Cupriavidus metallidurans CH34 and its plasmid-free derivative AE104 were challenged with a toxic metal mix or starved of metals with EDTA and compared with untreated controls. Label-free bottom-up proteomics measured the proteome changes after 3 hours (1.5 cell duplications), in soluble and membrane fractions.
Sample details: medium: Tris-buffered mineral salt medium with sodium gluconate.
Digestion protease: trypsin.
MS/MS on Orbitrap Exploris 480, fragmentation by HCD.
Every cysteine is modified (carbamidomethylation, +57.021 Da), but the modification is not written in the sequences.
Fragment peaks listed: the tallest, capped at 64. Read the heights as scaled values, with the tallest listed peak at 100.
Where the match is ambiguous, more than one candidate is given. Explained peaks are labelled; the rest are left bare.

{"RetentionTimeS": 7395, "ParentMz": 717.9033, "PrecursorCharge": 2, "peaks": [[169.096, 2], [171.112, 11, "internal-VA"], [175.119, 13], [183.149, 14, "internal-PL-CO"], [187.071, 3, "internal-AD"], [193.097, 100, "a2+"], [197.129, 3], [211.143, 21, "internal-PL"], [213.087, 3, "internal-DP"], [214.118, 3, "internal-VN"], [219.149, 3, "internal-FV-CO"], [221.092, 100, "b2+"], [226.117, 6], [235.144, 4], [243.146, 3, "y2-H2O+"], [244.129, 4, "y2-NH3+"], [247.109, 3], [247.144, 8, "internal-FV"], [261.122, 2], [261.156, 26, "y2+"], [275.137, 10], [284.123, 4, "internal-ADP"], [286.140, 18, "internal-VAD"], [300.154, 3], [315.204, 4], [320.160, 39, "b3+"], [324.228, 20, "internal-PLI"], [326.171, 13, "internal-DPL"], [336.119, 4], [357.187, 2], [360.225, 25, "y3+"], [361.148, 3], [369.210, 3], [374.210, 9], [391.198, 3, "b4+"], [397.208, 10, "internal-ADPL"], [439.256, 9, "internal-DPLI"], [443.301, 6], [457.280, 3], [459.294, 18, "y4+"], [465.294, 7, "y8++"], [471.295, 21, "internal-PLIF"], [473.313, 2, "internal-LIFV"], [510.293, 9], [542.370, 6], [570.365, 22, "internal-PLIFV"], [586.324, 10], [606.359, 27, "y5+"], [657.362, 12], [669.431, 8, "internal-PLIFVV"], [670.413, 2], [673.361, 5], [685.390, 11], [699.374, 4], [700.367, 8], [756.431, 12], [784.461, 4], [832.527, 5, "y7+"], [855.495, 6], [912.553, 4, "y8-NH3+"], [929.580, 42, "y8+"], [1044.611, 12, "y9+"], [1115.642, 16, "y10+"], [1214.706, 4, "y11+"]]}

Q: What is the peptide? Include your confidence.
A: GYVADPLIFVVNK
Estimated confidence: firm, 99%
Next best: nothing close